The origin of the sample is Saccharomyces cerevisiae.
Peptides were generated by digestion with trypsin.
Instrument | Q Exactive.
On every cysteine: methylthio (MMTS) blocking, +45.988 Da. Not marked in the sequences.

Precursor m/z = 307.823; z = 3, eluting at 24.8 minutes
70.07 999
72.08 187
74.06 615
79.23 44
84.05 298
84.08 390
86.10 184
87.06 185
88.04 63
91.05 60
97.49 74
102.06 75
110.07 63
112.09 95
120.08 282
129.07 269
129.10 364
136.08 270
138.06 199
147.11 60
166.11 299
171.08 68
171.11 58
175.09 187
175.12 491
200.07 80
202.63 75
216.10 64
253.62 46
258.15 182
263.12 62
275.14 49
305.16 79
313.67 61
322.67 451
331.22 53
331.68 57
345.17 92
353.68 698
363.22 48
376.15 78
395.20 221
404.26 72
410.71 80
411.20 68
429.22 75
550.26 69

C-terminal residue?
R, that is, arginine.

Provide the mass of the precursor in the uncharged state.
920.447 Da, obtained as 3 × (m/z − 1.00728).

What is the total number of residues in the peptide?
A total of 7 residues.

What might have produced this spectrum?
- TNPYDRR - 0.98

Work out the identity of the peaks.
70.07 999 imm(P)
72.08 187 unknown
74.06 615 a1
79.23 44 unknown
84.05 298 unknown
84.08 390 unknown
86.10 184 unknown
87.06 185 imm(N)
88.04 63 imm(D)
91.05 60 unknown
97.49 74 unknown
102.06 75 unknown
110.07 63 unknown
112.09 95 imm(R-NH3)
120.08 282 unknown
129.07 269 unknown
129.10 364 unknown
136.08 270 imm(Y)
138.06 199 unknown
147.11 60 unknown
166.11 299 y2²⁺
171.08 68 unknown
171.11 58 unknown
175.09 187 unknown
175.12 491 y1
200.07 80 unknown
202.63 75 unknown
216.10 64 b2
253.62 46 unknown
258.15 182 unknown
263.12 62 unknown
275.14 49 unknown
305.16 79 y4²⁺
313.67 61 unknown
322.67 451 unknown
331.22 53 y2
331.68 57 unknown
345.17 92 y5-NH3²⁺
353.68 698 y5²⁺
363.22 48 unknown
376.15 78 int PYD
395.20 221 unknown
404.26 72 unknown
410.71 80 y6²⁺
411.20 68 unknown
429.22 75 y3-NH3
550.26 69 unknown

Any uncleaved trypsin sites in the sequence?
Count: 1. Location: after R6.

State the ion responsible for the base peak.
Peak m/z 70.07 -> imm(P): the immonium ion of proline.

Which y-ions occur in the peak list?
y1, y2, y4, y5 and y6.

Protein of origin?
Thymidylate synthase (CDC21, P06785), residues 152 to 158.